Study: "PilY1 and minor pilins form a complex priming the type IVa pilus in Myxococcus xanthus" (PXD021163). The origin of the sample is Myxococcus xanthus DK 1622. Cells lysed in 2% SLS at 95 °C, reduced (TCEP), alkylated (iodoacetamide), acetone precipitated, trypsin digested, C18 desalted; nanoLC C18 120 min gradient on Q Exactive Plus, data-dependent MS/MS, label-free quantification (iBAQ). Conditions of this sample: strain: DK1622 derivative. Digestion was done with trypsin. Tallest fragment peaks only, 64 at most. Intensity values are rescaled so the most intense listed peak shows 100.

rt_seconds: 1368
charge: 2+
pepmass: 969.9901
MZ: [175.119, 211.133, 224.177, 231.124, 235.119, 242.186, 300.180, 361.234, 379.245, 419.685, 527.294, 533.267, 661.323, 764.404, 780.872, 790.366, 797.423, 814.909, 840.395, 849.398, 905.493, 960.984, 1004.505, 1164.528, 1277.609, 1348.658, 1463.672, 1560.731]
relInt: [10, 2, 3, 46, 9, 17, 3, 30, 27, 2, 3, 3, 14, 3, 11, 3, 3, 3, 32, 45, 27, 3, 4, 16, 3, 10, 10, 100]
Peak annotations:
175.119	y1
533.267	y5
661.323	y7
790.366	y8
1004.505	y10
1164.528	y11
1277.609	y12
1348.658	y13
1463.672	y14
1560.731	y15
780.872	y15^2+
849.398	y16^2+
242.186	b2
379.245	b3
840.395	y16-18^2+
224.177	b2-18
361.234	b3-18
960.984	p-18^2+
235.119	internal HP
Ranking:
#1 IKHPDAIC[+57.0215]TLEGAGATER [99%]
Mods: carbamidomethylation on C8
Chemical formula: C81H135N25O28S
Backbone bonds with an ion: 11 of 17
Protein match: Type 1 encapsulin shell protein EncA (encA, Q1D6H4)
Position in protein: 269-286
Order not shown by the fragments: I1-K2, T9-L10, G12-A13, G14-E17